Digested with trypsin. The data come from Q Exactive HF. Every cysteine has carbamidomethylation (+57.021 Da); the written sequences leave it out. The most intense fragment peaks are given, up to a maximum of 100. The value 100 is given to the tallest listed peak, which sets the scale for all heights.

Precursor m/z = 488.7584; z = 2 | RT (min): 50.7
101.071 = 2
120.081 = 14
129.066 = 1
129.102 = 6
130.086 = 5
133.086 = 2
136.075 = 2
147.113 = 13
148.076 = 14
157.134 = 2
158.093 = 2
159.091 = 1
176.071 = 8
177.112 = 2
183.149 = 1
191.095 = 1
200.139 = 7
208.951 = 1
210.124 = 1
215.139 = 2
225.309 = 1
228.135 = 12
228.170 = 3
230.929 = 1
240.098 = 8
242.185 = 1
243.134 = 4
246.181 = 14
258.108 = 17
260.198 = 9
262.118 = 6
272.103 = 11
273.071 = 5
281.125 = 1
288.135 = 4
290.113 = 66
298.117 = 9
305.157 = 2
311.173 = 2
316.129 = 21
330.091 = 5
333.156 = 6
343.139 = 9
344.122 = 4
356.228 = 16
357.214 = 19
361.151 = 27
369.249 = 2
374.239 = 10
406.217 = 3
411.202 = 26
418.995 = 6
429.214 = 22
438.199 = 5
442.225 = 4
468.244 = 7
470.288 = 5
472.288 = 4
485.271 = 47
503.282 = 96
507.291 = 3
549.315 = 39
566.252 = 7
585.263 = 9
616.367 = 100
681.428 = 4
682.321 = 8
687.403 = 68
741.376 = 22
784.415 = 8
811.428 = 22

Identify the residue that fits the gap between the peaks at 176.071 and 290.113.
Peak-to-peak difference 114.042; matches asparagine (N), residue mass 114.043.

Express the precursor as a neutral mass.
The value is 975.502 Da, the product of (m/z − 1.00728) and 2.

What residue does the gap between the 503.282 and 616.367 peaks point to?
The gap amounts to 113.085; the matching residue is leucine or isoleucine (L/I) at residue mass 113.084.

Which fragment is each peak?
147.113 y1 +K, 246.181 y2 +V, 374.239 y3 +Q, 503.282 y4 +E, 616.367 y5 +L, 687.403 y6 +A, 176.071 b1 +(fo)-F, 290.113 b2 +N, 361.151 b3 +A, 129.102 y1-H2O, 130.086 y1-NH3, 228.170 y2-H2O, 356.228 y3-H2O, 357.214 y3-NH3, 485.271 y4-H2O, 784.415 y7-NH3, 272.103 b2-H2O, 343.139 b3-H2O, 344.122 b3-NH3, 585.263 b5-H2O, 148.076 a1, 262.118 a2, 333.156 a3, 200.139 internal QV-CO, 215.139 internal LE-CO, 228.135 internal QV, 240.098 internal EQ-H2O, 243.134 internal LE, 258.108 internal EQ, 101.071 Q immonium, 120.081 F immonium

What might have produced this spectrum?
1. (fo)-FNALEQVK | 0.85

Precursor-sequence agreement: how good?
The m/z calculates to 488.7585, so the error is -0.3 ppm.

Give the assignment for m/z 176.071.
You are looking at b1 at m/z 176.071, which corresponds to the first residue (F), charge 1+.

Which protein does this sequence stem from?
Cytochrome b559 subunit alpha (psbE, P48268), residues 70 to 77.

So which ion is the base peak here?
That's y5 at m/z 616.367, in other words the last 5 residues (LEQVK), charge 1+.